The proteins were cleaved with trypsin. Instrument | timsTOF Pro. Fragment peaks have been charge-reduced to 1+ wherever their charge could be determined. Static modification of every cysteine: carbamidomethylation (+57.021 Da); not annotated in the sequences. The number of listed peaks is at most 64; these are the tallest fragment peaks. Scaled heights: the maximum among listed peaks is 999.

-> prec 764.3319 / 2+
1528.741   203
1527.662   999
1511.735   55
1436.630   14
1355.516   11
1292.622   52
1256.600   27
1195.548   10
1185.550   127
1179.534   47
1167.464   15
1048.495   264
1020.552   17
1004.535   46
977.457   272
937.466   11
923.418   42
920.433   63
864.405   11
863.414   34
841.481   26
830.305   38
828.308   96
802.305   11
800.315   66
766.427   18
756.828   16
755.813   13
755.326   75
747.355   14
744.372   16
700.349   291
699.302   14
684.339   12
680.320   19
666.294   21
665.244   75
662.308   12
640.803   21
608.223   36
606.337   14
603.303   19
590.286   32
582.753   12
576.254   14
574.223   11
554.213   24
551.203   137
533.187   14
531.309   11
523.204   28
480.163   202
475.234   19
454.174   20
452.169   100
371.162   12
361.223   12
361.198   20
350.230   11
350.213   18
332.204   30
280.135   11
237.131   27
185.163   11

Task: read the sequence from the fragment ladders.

Precursor neutral mass is 1526.649 Da (m/z 764.3319, charge state 2+).

y ladder, read from the C-terminal end, beginning with water plus a proton (19.018):
y2 361.198: +342.180 = a gap, perhaps R + W
y3 475.234: +114.036 = N
y4 603.303: +128.069 = Q
y5 700.349: +97.046 = P
y6 863.414: +163.065 = Y
y7 920.433: +57.019 = G
y8 977.457: +57.024 = G
y9 1048.495: +71.038 = A
y10 1185.550: +137.055 = H
y11 1256.600: +71.050 = A
How far from the last y ion to MH+? 271.06 = an unresolved gap

b series read N-terminus first; origin at a proton (1.007):
b? 480.163: +479.156 = an unresolved gap
b? 551.203: +71.040 = A
b? 608.223: +57.020 = G
b? 665.244: +57.021 = G
b? 828.308: +163.064 = Y
b? 1167.464: +339.156 = an unresolved gap
Delta (MH+ - H2O - last b): 342.18 = a gap, perhaps R + W

Putting the steps together: {271.06}AHAGGYPQN{342.180}. This is not a full sequence.

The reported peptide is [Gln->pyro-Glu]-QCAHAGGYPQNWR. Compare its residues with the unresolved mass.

- [Gln->pyro-Glu]-QC[Carbamidomethyl]: calculated 271.063, observed 271.06
- WR: calculated 342.180, observed 342.180
Its calculated mass is 1526.647 Da, and the precursor gives 1526.649.

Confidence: confident
Explained peaks: y2 = 361.198, y3 = 475.234, y4 = 603.303, y5 = 700.349, y6 = 863.414, y7 = 920.433, y8 = 977.457, y9 = 1048.495, y10 = 1185.550, y11 = 1256.600, b4 = 480.163, b5 = 551.203, b6 = 608.223, b7 = 665.244, b8 = 828.308, b11 = 1167.464, b5-H2O = 533.187, b9-H2O^2+ = 454.174, a4 = 452.169, a5 = 523.204, a8 = 800.315, prec-H2O^2+ = 755.326, prec-NH3^2+ = 755.813